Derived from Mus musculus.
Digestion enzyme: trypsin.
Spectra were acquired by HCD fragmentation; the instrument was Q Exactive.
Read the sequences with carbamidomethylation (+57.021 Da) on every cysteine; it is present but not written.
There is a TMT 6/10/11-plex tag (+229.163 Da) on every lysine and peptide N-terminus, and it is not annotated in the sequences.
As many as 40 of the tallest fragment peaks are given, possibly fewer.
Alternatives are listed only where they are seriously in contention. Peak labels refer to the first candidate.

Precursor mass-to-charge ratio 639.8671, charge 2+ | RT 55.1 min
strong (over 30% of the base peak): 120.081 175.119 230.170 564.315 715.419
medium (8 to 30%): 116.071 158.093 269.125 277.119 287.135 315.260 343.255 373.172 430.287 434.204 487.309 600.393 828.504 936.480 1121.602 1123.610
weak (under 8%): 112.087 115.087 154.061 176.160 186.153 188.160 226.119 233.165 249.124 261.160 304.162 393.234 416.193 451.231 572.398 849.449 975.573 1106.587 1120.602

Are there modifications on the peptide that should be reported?
No, none to report.

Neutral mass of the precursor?
First m/z − 1.00728, then × 2: 1277.720 Da.

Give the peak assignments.
112.087: imm(R-17), 120.081: imm(F), 158.093: y1-17, 175.119: y1, 230.170: cleaved tag, 233.165: internal IF-28, 249.124: internal FE-28, 261.160: internal IF, 277.119: internal FE, 287.135: y2-17, 304.162: y2, 315.260: a1, 343.255: b1, 373.172: internal SGLD, 430.287: b2, 434.204: y3-17, 451.231: y3, 487.309: b3, 564.315: y4, 572.398: a4, 600.393: b4, 715.419: b5, 828.504: b6, 849.449: y7, 936.480: y8, 975.573: b7

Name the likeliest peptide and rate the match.
ISGLDIFER (prob. 99%)

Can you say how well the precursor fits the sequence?
m/z (calc) = 639.8664; error = +1.1 ppm.

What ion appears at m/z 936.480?
m/z 936.480 is identified as y8, representing the last 8 residues (SGLDIFER), charge 1+.

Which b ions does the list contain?
b1, b2, b3, b4, b5, b6 and b7.